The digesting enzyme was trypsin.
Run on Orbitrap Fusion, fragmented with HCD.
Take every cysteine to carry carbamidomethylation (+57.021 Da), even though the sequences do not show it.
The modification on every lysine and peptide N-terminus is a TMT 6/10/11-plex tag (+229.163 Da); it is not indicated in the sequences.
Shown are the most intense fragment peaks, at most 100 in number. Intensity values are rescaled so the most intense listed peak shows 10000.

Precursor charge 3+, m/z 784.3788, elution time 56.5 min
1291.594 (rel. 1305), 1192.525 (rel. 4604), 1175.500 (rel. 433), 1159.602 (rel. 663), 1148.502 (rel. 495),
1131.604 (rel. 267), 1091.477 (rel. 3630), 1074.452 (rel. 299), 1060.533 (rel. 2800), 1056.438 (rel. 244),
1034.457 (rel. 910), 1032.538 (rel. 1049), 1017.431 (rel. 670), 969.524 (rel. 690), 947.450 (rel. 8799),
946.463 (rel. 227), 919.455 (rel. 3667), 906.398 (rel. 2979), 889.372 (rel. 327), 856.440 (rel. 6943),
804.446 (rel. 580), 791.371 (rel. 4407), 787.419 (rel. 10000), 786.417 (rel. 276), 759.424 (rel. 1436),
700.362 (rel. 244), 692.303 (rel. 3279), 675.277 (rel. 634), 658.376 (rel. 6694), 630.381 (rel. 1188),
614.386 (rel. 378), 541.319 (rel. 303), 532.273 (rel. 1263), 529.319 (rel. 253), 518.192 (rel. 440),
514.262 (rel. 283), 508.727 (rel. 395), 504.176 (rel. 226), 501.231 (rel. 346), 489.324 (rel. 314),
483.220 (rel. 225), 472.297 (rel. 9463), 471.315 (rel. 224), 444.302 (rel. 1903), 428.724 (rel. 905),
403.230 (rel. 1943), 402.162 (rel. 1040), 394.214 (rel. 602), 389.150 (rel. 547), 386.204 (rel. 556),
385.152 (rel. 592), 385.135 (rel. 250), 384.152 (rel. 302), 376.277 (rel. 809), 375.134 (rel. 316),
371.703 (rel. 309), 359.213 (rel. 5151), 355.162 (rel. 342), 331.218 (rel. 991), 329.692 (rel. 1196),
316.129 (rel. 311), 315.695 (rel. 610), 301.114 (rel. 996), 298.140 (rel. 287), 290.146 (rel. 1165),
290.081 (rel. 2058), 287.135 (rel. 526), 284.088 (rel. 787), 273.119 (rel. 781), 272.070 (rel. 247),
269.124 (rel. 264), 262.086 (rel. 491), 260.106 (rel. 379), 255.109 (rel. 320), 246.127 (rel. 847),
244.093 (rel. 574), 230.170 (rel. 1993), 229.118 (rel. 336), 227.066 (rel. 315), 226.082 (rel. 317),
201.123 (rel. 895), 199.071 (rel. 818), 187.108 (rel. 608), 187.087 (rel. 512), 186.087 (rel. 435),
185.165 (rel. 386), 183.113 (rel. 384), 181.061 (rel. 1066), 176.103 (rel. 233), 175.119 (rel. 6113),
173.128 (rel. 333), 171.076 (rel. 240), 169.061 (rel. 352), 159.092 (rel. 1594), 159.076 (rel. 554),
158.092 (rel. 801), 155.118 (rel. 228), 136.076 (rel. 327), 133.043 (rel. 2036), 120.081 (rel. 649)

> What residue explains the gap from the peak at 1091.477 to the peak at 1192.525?
Delta = 101.048; match: threonine (T) (residue mass 101.048).

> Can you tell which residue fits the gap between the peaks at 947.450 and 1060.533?
For a gap of 113.083, the match is leucine or isoleucine (L/I), with residue mass 113.084.

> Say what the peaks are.
- imm C(cam), 133.043
- y(1)-17, 158.092
- int(TG), 159.076
- imm W, 159.092
- int(VT-28), 173.128
- y(1), 175.119
- int(VT-18), 183.113
- int(GQ), 186.087
- int(VT), 201.123
- int(LD), 229.118
- tag ion, 230.170
- int(QD), 244.093
- int(VC), 260.106
- int(EC-28), 262.086
- int(TGQ-18), 269.124
- int(EC-18), 272.070
- y(2)-17, 273.119
- int(TGQ), 287.135
- int(EC), 290.081
- y(2), 290.146
- int(GQD), 301.114
- int(WE), 316.129
- a(1), 331.218
- b(1), 359.213
- int(DVC), 375.134
- y(3)-17, 386.204
- int(VCE), 389.150
- int(TGQD), 402.162
- y(3), 403.230
- a(2), 444.302
- b(2), 472.297
- int(DVCE), 504.176
- y(8)-18^2, 508.727
- y(4)-18, 514.262
- int(CELD), 518.192
- y(4), 532.273
- a(3), 630.381
- b(3), 658.376
- y(5)-17, 675.277
- y(5), 692.303
- a(4), 759.424
- b(4), 787.419
- y(6), 791.371
- y(7)-17, 889.372
- y(7), 906.398
- a(5), 919.455
- b(5), 947.450
- y(8)-17, 1017.431
- a(6), 1032.538
- y(8), 1034.457
- b(6), 1060.533
- y(9)-17, 1074.452
- y(9), 1091.477
- a(7), 1131.604
- b(7), 1159.602
- y(10)-17, 1175.500
- y(10), 1192.525
- y(11), 1291.594

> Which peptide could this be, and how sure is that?
EIWECLVTGQDVCELDR
Posterior probability: 99%
Alternative assignments: none

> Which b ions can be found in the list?
b1, b2, b3, b4, b5, b6 and b7.

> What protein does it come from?
ubiquitinyl hydrolase 1 (Usp24, A0A8I6A2B7), residues 750 to 766.

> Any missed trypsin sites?
None present.